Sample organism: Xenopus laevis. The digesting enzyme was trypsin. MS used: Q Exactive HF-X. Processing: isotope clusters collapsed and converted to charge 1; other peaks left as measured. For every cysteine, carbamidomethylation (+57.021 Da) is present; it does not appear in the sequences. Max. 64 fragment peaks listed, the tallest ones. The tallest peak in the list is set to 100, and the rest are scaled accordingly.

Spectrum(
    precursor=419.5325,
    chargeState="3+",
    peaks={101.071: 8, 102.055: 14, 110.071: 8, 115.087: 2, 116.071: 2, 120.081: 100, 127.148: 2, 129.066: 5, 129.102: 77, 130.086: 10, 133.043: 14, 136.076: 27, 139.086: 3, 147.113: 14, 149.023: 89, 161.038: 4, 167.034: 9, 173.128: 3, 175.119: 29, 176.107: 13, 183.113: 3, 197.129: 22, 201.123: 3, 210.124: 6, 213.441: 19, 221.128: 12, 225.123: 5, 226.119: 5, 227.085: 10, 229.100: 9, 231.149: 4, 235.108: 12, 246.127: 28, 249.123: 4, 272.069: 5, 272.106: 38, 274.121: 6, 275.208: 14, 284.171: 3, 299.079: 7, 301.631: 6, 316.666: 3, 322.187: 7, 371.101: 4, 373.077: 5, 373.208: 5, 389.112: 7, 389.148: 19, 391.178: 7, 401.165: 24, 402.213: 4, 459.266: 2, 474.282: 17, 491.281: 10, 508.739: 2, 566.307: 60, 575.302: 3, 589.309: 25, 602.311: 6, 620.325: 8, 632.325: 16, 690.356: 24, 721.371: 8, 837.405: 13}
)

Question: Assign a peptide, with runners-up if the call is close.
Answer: CLDFTETDKK
Probability: 0.99

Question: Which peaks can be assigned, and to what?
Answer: 147.113 y1; 275.208 y2; 491.281 y4; 620.325 y5; 721.371 y6; 274.121 b2; 389.148 b3; 129.102 y1-H2O; 130.086 y1-NH3; 373.208 y3-NH3; 602.311 y5-H2O; 133.043 a1; 246.127 a2; 102.055 imm(E); 120.081 imm(F)

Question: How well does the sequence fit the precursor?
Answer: The error is +0.2 ppm relative to the theoretical m/z of 419.5324.